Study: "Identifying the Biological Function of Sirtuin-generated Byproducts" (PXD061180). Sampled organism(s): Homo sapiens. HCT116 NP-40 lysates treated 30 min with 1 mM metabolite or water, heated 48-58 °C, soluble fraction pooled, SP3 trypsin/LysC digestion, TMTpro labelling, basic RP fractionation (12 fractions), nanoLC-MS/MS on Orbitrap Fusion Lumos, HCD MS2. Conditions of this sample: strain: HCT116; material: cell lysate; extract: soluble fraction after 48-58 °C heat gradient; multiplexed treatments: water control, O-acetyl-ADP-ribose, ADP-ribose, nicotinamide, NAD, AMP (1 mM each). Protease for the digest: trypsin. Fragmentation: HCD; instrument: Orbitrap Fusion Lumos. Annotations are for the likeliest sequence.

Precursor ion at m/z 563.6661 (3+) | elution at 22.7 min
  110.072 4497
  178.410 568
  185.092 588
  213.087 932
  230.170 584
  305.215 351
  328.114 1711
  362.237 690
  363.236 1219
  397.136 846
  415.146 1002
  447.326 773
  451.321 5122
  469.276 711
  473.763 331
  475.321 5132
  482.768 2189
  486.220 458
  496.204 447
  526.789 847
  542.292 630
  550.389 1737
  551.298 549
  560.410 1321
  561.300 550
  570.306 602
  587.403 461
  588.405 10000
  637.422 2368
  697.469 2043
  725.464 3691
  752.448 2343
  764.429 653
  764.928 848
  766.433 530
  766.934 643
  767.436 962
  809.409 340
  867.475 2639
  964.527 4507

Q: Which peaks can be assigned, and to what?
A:
110.07,imm H
185.09,internal PD-CO
213.09,internal PD
305.22,tag ion
328.11,internal PDD
362.24,b1
363.24,b4^2
415.15,internal PDDS
447.33,a2
451.32,y1
469.28,b6^2
473.76,y6-H2O^2
475.32,b2
482.77,y6^2
526.79,b7^2
542.29,y7-H2O^2
550.39,y2
551.30,y7^2
560.41,a3
561.30,b8-H2O^2
570.31,b8^2
588.41,b3
637.42,y3
697.47,a4
725.46,b4
752.45,y4
867.48,y5
964.53,y6

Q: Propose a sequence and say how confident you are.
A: (+304.21)-GLIHPDDSVK(+304.21)
ID confidence: 0.99